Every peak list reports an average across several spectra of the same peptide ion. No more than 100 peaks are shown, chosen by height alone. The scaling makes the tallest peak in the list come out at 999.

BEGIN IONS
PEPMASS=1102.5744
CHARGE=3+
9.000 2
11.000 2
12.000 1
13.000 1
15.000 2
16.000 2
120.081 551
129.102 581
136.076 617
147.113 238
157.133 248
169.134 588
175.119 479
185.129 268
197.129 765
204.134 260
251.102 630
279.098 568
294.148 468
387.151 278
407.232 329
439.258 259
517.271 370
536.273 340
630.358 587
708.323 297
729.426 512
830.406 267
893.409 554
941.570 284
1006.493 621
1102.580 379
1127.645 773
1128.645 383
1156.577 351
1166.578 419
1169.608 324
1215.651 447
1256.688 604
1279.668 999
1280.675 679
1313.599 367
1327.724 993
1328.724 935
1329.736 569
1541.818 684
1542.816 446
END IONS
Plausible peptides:
1. KFLYDTNVGAGLPVIENLQNLLNAGDELM[+15.9949]K - 0.90
PTMs: oxidation on M29
Explained intensity: 38%
Source protein: Bifunctional aspartokinase/homoserine dehydrogenase 1 (thrA, P00561)
Position in protein: 602-631
Species: Escherichia coli
Order taken from the database: K1-G11, P13-L21, N23-A24, G25-D26
Peak assignments: 1279.668 b12, 1280.675 b12 isotope, 1006.493 y9, 136.076 immonium Y, 129.102 y1-H2O, 893.409 y8, 120.081 immonium F, 294.148 y2, 1166.578 b11, 1102.580 parent 3+, 536.273 y4, 407.232 y3, 1169.608 y11-CH4SO, 708.323 y6, 439.258 PVIE internal, 147.113 y1

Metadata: Sample species: Escherichia coli. The method of fragmentation was HCD.